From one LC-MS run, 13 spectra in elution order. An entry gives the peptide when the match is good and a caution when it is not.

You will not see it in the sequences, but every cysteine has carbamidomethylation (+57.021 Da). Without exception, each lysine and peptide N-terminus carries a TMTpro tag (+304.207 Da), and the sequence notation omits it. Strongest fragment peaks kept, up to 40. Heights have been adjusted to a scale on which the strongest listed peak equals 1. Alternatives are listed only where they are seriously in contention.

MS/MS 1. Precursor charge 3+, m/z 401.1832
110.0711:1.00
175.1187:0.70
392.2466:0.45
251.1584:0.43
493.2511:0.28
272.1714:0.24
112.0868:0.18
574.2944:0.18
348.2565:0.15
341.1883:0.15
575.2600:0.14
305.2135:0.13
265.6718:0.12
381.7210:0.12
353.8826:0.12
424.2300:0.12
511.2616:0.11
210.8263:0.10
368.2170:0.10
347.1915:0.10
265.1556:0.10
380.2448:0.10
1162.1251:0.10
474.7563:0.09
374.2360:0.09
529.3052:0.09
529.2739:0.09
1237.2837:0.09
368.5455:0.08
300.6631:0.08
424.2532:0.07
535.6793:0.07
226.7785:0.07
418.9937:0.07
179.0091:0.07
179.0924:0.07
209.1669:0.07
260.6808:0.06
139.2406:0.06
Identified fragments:
175.1187: y1 +R
272.1714: y2 +P
392.2466: b1 +S
529.3052: b2 +H
265.1556: b2 2+
575.2600: y5-H3PO4
110.0711: immonium H
112.0868: immonium R-NH3
305.2135: cleaved tag
Peptide call: SHS[Phospho]SM[Oxidation]PR
Est. probability: 55%
Runners-up: SHSS[Phospho]M[Oxidation]PR (35%)
Positional isomers that this scan does not fully resolve.

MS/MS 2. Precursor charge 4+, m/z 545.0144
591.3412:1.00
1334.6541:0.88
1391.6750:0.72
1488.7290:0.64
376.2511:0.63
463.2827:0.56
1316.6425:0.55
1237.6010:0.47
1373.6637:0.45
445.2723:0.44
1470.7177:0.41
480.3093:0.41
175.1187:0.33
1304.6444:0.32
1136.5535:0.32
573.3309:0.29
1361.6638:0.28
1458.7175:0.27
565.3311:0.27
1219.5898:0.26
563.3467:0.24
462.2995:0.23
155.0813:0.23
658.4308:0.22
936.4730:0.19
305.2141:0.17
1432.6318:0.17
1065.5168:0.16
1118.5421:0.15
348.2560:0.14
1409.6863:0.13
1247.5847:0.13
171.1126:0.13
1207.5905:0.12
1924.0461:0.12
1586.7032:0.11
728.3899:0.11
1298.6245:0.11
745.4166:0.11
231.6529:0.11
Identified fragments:
175.1187: y1 +R
565.3311: y4 +PHR
1432.6318: y12
1586.7032: y14 +PG
376.2511: b1 +A
463.2827: b2 +S
591.3412: b3 +Q
745.4166: b5 +PG
936.4730: y8-H3PO4
1065.5168: y9-H3PO4
1136.5535: y10-H3PO4
1237.6010: y11-H3PO4
1334.6541: y12-H3PO4
1391.6750: y13-H3PO4
1488.7290: y14-H3PO4
445.2723: b2-H2O
573.3309: b3-H2O
728.3899: b5-NH3
348.2560: a1
563.3467: a3
155.0813: int(PG)
305.2141: cleaved tag
Peptide call: ASQPGPTAESQSS[Phospho]PHRR
Est. probability: 65%
Runners-up: ASQPGPTAESQS[Phospho]SPHRR (15%); ASQPGPTAES[Phospho]QSSPHRR (15%)
Positional isomers that this scan does not fully resolve.

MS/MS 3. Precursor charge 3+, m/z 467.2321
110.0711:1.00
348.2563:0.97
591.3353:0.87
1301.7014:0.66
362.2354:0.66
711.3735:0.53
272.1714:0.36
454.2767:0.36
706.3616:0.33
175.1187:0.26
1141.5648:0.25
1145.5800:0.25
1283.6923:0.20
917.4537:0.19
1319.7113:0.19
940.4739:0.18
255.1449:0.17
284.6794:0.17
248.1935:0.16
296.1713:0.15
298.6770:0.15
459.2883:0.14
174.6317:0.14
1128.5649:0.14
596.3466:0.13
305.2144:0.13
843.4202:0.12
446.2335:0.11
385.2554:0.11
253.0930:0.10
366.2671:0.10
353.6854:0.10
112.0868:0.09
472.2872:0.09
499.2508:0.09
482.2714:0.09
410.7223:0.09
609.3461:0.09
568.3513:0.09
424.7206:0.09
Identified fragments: nothing assigned
Peptide call: unknown

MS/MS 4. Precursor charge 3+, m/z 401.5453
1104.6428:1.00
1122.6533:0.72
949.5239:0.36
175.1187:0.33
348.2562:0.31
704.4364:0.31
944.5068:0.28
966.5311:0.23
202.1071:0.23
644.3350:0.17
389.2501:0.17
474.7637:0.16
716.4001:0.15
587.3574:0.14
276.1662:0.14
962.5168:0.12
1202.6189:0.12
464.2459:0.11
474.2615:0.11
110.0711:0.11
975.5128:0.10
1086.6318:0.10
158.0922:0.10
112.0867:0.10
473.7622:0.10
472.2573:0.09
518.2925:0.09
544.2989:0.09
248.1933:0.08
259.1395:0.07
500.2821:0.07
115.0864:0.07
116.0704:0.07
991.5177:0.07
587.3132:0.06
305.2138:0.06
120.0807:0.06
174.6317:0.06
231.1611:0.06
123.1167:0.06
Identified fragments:
175.1187: y1 +R
276.1662: y2 +T
389.2501: y3 +L
518.2925: y4 +E
231.1611: b1 2+ +R
158.0922: y1-NH3
259.1395: y2-NH3
500.2821: y4-H2O
587.3132: y5-H3PO4
644.3350: y6-H3PO4
587.3574: b3-H3PO4
716.4001: b4-H3PO4
1202.6189: p
112.0867: immonium R-NH3
305.2138: cleaved tag
Peptide call: RGS[Phospho]ELTR
Est. probability: 98%
Modified residues: phosphorylation on S3; Formula: C40[13C]7H85N14[15N]2O18P

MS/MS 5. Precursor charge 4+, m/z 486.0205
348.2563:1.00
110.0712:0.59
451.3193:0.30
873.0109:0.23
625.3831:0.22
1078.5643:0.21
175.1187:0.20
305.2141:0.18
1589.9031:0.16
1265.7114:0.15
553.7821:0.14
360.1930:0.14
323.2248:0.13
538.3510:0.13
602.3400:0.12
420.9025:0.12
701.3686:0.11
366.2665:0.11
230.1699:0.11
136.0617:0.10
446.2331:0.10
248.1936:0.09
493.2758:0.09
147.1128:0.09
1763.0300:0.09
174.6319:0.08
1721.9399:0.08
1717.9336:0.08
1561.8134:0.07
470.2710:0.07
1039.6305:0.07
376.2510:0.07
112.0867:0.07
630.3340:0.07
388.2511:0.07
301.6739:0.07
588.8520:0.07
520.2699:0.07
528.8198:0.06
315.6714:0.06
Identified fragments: nothing assigned
Peptide call: unknown

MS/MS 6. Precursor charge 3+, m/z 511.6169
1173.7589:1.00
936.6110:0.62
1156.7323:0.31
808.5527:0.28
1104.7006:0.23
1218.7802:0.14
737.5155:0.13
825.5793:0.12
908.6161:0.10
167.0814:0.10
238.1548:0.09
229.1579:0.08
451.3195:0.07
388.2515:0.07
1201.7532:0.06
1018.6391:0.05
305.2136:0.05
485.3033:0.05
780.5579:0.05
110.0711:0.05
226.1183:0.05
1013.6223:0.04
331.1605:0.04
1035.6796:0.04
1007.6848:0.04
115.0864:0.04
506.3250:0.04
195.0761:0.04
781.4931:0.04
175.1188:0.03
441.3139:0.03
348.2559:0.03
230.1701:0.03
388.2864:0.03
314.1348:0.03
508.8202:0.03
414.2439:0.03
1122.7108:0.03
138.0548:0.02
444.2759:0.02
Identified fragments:
331.1605: y3 +PQS
737.5155: b1 +K
808.5527: b2 +A
936.6110: b3 +Q
1035.6796: b4 +V
314.1348: y3-NH3
1104.7006: b5-H3PO4
1201.7532: b6-H3PO4
780.5579: a2
908.6161: a3
1007.6848: a4
305.2136: cleaved tag
Peptide call: KAQVS[Phospho]PQS
Est. probability: 80%

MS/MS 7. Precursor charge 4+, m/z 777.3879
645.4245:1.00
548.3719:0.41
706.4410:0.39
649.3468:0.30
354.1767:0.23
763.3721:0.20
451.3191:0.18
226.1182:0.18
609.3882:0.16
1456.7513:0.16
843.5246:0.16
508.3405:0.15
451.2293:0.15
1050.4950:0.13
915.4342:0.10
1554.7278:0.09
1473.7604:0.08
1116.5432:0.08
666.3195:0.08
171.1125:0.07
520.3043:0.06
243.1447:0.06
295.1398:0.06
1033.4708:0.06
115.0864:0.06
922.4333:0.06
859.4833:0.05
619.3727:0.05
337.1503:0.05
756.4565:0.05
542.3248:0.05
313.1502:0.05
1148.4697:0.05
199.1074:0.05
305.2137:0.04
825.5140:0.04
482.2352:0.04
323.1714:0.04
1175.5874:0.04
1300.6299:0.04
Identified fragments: nothing assigned
Peptide call: not identified

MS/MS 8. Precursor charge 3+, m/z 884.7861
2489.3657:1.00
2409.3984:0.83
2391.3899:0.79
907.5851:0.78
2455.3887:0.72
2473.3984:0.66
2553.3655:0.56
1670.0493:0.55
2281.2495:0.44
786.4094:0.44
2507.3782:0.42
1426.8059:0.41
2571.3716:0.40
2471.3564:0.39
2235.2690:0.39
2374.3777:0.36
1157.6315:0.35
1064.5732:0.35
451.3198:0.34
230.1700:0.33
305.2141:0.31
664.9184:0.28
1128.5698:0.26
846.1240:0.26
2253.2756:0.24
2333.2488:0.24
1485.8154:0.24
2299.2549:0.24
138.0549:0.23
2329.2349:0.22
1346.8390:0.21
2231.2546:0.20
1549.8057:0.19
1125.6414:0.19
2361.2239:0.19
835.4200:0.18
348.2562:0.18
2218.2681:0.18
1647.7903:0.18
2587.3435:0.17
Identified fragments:
451.3198: y1 +K
1128.5698: y8
1647.7903: y12
1064.5732: y8-CH4SO
1549.8057: y12-H3PO4
907.5851: b3-H3PO4
1426.8059: b7-H3PO4
305.2141: cleaved tag
Peptide call: KST[Phospho]PVRS[Phospho]PGGSTM[Oxidation]MK
Est. probability: 45%
Runners-up: KS[Phospho]TPVRS[Phospho]PGGSTMM[Oxidation]K (5%); KS[Phospho]TPVRS[Phospho]PGGSTM[Oxidation]MK (5%)
Positional isomers that this scan does not fully resolve.

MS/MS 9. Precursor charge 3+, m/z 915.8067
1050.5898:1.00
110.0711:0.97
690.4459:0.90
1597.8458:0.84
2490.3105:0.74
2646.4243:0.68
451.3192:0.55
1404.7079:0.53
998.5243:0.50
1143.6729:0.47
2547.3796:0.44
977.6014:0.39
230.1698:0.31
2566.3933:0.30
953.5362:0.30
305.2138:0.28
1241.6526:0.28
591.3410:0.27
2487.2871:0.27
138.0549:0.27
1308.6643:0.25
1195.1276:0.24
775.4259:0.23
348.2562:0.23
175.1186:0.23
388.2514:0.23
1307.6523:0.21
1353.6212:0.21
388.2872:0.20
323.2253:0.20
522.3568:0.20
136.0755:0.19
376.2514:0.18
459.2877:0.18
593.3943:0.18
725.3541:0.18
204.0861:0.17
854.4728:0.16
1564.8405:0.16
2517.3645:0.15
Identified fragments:
451.3192: y1 +K
522.3568: y2 +A
593.3943: y3 +A
690.4459: y4 +P
376.2514: b1 +A
725.3541: b4 +T[Phospho]PA
459.2877: b2-H3PO4
1353.6212: b10-H2O
348.2562: a1
305.2138: cleaved tag
Peptide call: AT[Phospho]PATEESTVPAAQSSAAPAAK via the M+1 peak
Est. probability: 90%
Modified residues: phosphorylation on T2; Formula: C102[13C]14H193N26[15N]4O43P

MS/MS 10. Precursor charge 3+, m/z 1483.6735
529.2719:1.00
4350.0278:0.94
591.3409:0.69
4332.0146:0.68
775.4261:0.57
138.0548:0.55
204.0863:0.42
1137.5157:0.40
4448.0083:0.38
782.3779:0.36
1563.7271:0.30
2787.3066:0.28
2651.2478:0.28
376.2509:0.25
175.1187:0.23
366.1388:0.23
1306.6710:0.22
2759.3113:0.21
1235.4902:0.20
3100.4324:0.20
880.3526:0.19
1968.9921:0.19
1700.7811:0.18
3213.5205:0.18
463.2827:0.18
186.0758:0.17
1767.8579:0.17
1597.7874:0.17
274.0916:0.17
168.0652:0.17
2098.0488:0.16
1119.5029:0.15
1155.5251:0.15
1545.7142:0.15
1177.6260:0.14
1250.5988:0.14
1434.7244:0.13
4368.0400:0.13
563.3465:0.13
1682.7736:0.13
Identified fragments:
175.1187: y1 +R
529.2719: y4 +PQE
880.3526: y7 +PSS[Phospho]
1235.4902: y10 +PEE
376.2509: b1 +A
463.2827: b2 +S
591.3409: b3 +Q
775.4261: b5 +PS
1177.6260: b9
1306.6710: b10 +E
1434.7244: b12 +AG
1597.7874: b13 +Y
2098.0488: b18
2651.2478: b23
782.3779: y7-H3PO4
1137.5157: y10-H3PO4
1250.5988: y11-H3PO4
1563.7271: y14-H3PO4
1700.7811: y15-H3PO4
1767.8579: b15-H2O
563.3465: a3
Peptide call: ASQPSPPAHEAGYSTLAQSYTSDHPSELPEEPSS[Phospho]PQER
Est. probability: 80%
Runners-up: ASQPSPPAHEAGYSTLAQSYTSDHPSELPEEPS[Phospho]SPQER (5%)
Positional isomers that this scan does not fully resolve.

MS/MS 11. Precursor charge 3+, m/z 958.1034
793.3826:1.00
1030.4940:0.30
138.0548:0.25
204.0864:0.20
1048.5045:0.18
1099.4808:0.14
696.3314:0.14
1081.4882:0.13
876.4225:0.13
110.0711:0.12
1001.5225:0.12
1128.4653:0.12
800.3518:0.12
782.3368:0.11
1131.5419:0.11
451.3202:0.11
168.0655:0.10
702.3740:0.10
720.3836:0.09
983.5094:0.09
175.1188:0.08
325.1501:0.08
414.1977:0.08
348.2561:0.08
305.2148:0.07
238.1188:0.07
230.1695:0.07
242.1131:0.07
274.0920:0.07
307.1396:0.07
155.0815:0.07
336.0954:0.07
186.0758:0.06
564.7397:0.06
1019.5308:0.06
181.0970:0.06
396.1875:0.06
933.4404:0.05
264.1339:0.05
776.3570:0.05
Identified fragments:
175.1188: y1 +R
696.3314: y6
793.3826: y7 +P
1128.4653: y10 +PGT[Phospho]
564.7397: y10 2+
776.3570: y7-NH3
876.4225: y8-H3PO4
933.4404: y9-H3PO4
1030.4940: y10-H3PO4
1131.5419: y11-H3PO4
720.3836: b5-H3PO4
800.3518: b5-H2O
1019.5308: b8-H3PO4
155.0815: int(PG)
242.1131: int(PGS)
336.0954: int(PGT[Phospho])
414.1977: int(PGSTA)
305.2148: cleaved tag
Peptide call: SGTST[Phospho]PTTPGSTAITPGT[Phospho]PPSYSSR
Est. probability: 30%
Runners-up: S[Phospho]GTSTPTTPGSTAITPGT[Phospho]PPSYSSR (30%); SGTS[Phospho]TPTTPGSTAITPGT[Phospho]PPSYSSR (15%); SGT[Phospho]STPTTPGSTAITPGT[Phospho]PPSYSSR (10%)
Positional isomers that this scan does not fully resolve.

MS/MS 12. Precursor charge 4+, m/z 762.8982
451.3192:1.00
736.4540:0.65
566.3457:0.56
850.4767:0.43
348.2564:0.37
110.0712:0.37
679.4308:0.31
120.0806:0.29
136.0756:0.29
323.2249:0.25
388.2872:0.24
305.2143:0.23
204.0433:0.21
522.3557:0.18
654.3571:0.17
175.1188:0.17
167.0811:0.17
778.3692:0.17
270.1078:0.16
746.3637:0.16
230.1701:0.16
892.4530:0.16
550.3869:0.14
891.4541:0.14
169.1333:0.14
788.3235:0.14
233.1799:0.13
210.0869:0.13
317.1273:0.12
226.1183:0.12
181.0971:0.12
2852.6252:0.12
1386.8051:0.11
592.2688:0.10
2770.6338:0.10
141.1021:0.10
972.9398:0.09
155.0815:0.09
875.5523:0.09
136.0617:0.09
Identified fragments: nothing assigned
Peptide call: unknown

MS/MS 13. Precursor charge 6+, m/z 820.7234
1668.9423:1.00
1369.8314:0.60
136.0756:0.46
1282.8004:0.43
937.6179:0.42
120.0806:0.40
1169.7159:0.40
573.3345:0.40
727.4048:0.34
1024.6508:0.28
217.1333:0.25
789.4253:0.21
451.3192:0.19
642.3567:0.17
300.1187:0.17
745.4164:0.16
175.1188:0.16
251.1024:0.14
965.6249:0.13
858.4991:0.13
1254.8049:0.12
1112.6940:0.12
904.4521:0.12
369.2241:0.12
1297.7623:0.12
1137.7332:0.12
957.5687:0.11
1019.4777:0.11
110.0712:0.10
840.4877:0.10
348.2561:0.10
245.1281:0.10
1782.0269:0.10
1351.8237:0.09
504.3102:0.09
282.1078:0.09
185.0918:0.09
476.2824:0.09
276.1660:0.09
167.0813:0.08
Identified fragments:
175.1188: y1 +R
276.1660: y2 +T
476.2824: y4 +SI
573.3345: y5 +P
965.6249: b3 +VKE
1112.6940: b4 +F
1169.7159: b5 +G
1282.8004: b6 +I
1369.8314: b7 +S
1668.9423: b10 +PSD
1782.0269: b11 +I
642.3567: y6-H3PO4
789.4253: y7-H3PO4
904.4521: y8-H3PO4
1019.4777: y9-H3PO4
1351.8237: b7-H2O
1254.8049: a6
167.0813: int(SP-H2O)
185.0918: int(SP)
217.1333: int(PF-CO)
245.1281: int(PF)
251.1024: int(SY)
282.1078: int(PSD-H2O)
300.1187: int(PSD)
120.0806: immonium F
136.0756: immonium Y
Peptide call: VKEFGISPSDIPFSQGSGSRPDLS[Phospho]PSYDYDDFS[Phospho]PSITR
Est. probability: 40%
Runners-up: VKEFGISPSDIPFS[Phospho]QGSGSRPDLSPSYDYDDFS[Phospho]PSITR (10%); VKEFGISPSDIPFSQGSGS[Phospho]RPDLSPSYDYDDFS[Phospho]PSITR (10%); VKEFGISPSDIPFSQGS[Phospho]GSRPDLSPSYDYDDFS[Phospho]PSITR (10%)
Positional isomers that this scan does not fully resolve.

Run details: This sample is of Rattus norvegicus origin. Conditions of this sample: material: hippocampus; time: aged (70 weeks old at start); extract: phosphopeptide enrichment; tmt mix: ethanol gavage and water gavage rats; fraction: 4. Proteins were digested with trypsin. Instrument used: Q Exactive HF.